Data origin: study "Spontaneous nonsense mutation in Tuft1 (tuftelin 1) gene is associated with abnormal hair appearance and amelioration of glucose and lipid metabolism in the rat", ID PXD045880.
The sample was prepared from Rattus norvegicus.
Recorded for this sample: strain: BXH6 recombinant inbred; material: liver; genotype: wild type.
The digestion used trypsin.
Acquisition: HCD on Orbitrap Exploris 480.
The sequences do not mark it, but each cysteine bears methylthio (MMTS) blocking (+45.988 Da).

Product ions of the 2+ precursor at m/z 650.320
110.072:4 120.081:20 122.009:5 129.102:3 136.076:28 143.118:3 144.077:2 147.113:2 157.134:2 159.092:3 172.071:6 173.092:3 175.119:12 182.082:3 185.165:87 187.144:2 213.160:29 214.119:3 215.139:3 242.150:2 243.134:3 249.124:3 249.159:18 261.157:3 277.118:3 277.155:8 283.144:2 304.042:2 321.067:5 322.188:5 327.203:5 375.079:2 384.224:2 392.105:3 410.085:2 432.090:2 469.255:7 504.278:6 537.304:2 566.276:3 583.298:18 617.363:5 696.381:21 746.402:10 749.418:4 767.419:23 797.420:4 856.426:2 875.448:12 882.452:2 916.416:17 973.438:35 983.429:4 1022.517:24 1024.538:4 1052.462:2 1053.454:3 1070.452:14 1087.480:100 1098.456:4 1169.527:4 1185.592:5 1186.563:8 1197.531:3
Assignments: 175.119 -> y1 +R | 322.188 -> y2 +F | 469.255 -> y3 +F | 583.298 -> y4 +N | 696.381 -> y5 +L | 767.419 -> y6 +A | 916.416 -> y7 +C | 973.438 -> y8 +G | 1087.480 -> y9 +N | 213.160 -> b2 +LV | 327.203 -> b3 +N | 384.224 -> b4 +G | 566.276 -> y4-NH3 | 1070.452 -> y9-NH3 | 1169.527 -> y10-NH3 | 185.165 -> a2 | 144.077 -> int. NG-CO | 172.071 -> int. NG | 214.119 -> int. VN | 321.067 -> int. NGC | 392.105 -> int. NGCA | 120.081 -> imm(F)
Possible identities:
1. LVNGCALNFFR (prob. 0.99)
Modifications: only the fixed ones; Elemental formula: C58H90N16O14S2; Calculated monoisotopic mass: 1298.6264 Da; Bonds covered: 9 of 10; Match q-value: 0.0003; From protein: NADH dehydrogenase [ubiquinone] 1 alpha subcomplex subunit 8 (Ndufa8, F7EXQ7); Protein positions: 113-123; Protein's organism: Rattus norvegicus; Measured neutral mass: 1298.625 Da; Residues the ladder does not order: L1-V2